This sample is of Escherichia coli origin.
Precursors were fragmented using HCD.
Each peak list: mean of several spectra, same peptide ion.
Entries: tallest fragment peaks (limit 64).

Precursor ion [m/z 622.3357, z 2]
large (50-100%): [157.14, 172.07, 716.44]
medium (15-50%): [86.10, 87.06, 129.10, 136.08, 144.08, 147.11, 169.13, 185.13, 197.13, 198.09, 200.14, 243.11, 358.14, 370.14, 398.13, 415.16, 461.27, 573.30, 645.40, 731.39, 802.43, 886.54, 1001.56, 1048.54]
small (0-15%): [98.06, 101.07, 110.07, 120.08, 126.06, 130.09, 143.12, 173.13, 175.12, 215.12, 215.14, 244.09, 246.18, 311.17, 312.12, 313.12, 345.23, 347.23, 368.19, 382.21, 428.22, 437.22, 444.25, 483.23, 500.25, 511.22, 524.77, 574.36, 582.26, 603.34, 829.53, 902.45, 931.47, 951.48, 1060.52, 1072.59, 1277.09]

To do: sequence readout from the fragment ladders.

Neutral mass 1242.657 Da (precursor m/z 622.3357, 2+).

The y-ion series, read from the C-terminus, with a start of 19.018 (water plus a proton):
y1 147.11: +128.09 = K
y2 246.18: +99.07 = V
y3 347.23: +101.05 = T
y4 461.27: +114.04 = N
y5 574.36: +113.09 = L/I
y6 645.40: +71.04 = A
y7 716.44: +71.04 = A
y8 829.53: +113.09 = L/I
y9 886.54: +57.01 = G
y10 1001.56: +115.02 = D
y11 1072.59: +71.03 = A
Last y -> MH+ (whole peptide): 171.07 = a mass that would fit G + N

Take a proton (1.007) as the start and read the b series from the N-terminus:
b2 172.07: +171.06 = a mass that would fit G + N
b3 243.11: +71.04 = A
b4 358.14: +115.03 = D
b5 415.16: +57.02 = G

Putting the steps together: (171.06 Da)ADGLAALNTVK. This is not a full sequence. L = Leu or Ile.

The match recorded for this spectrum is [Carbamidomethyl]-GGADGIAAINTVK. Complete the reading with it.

[Carbamidomethyl]-GG weighs 171.064, for the gap of 171.06.
The peptide's calculated mass is 1242.657 Da.

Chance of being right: 0.99
Fragment matches: 172.07 (b2), 716.44 (y7), 157.14 (internal-IA-CO), 86.10 (immonium L/I), 144.08 (a2), 147.11 (y1), 185.13 (internal-IA), 129.10 (y1-H2O), 645.40 (y6), 461.27 (y4), 1001.56 (y10), 886.54 (y9), 87.06 (a1), 415.16 (b5), 358.14 (b4), 243.11 (b3), 574.36 (y5), 130.09 (y1-NH3), 244.09 (internal-GAD), 246.18 (y2), 215.12 (a3), 829.53 (y8), 347.23 (y3), 444.25 (y4-NH3), 1072.59 (y11)